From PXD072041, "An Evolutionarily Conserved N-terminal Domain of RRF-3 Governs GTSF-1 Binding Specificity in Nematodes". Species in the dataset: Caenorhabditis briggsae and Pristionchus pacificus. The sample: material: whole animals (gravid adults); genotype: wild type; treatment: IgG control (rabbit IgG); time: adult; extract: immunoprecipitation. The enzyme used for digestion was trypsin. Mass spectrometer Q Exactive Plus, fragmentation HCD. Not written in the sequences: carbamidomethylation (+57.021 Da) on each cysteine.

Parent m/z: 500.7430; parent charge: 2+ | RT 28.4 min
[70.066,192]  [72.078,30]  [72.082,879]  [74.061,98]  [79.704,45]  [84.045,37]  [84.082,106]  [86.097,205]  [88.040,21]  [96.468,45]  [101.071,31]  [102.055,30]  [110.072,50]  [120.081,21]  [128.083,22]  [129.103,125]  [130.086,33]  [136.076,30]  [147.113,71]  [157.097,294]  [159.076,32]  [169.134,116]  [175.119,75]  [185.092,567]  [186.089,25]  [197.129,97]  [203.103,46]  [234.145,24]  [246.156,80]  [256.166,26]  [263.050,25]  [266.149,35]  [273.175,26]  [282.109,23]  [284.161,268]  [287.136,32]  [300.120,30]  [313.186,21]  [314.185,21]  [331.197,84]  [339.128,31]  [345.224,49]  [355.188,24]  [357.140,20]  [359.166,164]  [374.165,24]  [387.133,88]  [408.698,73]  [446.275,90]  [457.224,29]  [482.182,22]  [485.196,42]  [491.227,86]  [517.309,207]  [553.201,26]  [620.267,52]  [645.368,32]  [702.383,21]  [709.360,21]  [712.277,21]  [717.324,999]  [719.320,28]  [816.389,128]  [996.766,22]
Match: SPVPECPSK [99%]
Modified residues: only the fixed ones
Molecular formula: C42H69N11O15S
Precursor mass error: +1.9 ppm
Cleavages seen: 8 of 8
Marked peaks: 717.324: y6 | 72.082: immonium V | 185.092: b2 | 157.097: a2 | 284.161: b3 | 70.066: immonium P | 359.166: y6++ | 816.389: y7 | 129.103: y1-H2O | 169.134: internal-PV-CO | 84.082: immonium K-NH3 | 197.129: internal-PV | 387.133: internal-PEC | 491.227: y4 | 331.197: y3 | 408.698: y7++ | 147.113: y1 | 620.267: y5 | 84.045: immonium E-H2O | 266.149: b3-H2O | 130.086: y1-NH3 | 102.055: immonium E | 457.224: y8++ | 256.166: a3 | 234.145: y2 | 313.186: y3-H2O